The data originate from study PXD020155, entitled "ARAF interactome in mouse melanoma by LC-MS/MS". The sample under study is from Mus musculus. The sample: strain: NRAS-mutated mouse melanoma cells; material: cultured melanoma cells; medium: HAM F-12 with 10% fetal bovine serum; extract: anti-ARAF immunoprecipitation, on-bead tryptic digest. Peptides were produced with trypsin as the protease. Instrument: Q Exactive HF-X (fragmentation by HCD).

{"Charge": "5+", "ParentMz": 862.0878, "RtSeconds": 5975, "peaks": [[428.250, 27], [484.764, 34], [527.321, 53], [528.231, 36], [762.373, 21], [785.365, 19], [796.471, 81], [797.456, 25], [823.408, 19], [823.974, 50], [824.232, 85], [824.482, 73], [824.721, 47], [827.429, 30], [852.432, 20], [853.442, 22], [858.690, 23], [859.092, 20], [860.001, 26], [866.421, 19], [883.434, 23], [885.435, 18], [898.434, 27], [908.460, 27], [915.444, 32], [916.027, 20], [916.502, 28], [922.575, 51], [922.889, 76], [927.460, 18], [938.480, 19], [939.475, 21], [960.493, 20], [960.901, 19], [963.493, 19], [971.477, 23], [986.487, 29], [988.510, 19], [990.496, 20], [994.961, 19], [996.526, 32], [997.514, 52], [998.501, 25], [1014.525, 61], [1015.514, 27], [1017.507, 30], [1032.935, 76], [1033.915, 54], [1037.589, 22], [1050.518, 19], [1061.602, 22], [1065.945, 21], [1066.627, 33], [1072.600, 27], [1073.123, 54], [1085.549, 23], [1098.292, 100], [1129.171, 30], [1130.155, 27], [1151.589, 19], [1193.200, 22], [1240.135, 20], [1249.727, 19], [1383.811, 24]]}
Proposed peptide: QMEVKEGLVPVSEDPVAIKIAELLETVTLIHKPVSLQPR
Estimated confidence: 0.90
Also possible: none close
PTMs: none; Elemental formula: C194H329N49O58S; Cleavages seen: 11 of 38; Species: Mus musculus; Precursor neutral mass: 4305.403 Da
Assignments: [(428.250, "internal KEGL"), (528.231, "internal PVSED"), (762.373, "b14-18^2"), (785.365, "b7-17"), (796.471, "y7"), (858.690, "precursor-17^5"), (898.434, "b8-17"), (915.444, "b8"), (916.027, "y16^2"), (922.575, "y25^3"), (960.901, "y26^3"), (996.526, "b9-18"), (997.514, "b9-17"), (1014.525, "b9"), (1032.935, "y28^3"), (1061.602, "y9"), (1065.945, "y29^3"), (1098.292, "y30^3"), (1129.171, "y20^2"), (1193.200, "y21^2")]